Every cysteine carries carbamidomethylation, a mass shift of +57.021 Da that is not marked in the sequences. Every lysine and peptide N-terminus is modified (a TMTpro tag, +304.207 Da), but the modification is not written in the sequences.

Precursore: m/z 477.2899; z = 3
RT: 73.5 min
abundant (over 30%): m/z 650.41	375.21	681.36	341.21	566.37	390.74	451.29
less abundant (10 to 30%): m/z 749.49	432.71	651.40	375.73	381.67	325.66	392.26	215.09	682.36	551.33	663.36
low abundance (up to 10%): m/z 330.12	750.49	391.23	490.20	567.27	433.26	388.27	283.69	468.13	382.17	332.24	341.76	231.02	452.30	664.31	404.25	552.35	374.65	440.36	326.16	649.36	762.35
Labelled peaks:
451.29	y1+
566.37	y2+
283.69	y2++
681.36	y3+
341.21	y3++
390.74	y4++
440.36	y5++
404.25	b1+
551.33	b2+
650.41	b3+
325.66	b3++
749.49	b4+
375.21	b4++
432.71	b5++
490.20	b6++
663.36	y3-H2O+
381.67	y4-H2O++
452.30	y1+ 13C
552.35	b2+ 13C
567.27	y2+ 13C
651.40	b3+ 13C
682.36	y3+ 13C
750.49	b4+ 13C
What it could be:
1. VFVVDDK (99%)
Elemental formula: C54[13C]14H110N10[15N]4O18
Theoretical neutral mass: 1428.8474 Da
Bond coverage: 6 of 6
Neutral mass: 1428.848 Da
Residues whose order the peaks leave open: none

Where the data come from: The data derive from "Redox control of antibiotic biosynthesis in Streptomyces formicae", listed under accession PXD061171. The analysed material came from Streptomyces formicae. Sample conditions: material: whole-cell biomass; medium: SFM agar; time: 5 days growth. Proteins were digested with trypsin. The peptide ions were fragmented by CID; the mass spectrometer was Orbitrap Eclipse. Fragments were measured at unit resolution, so match them within 0.5 m/z.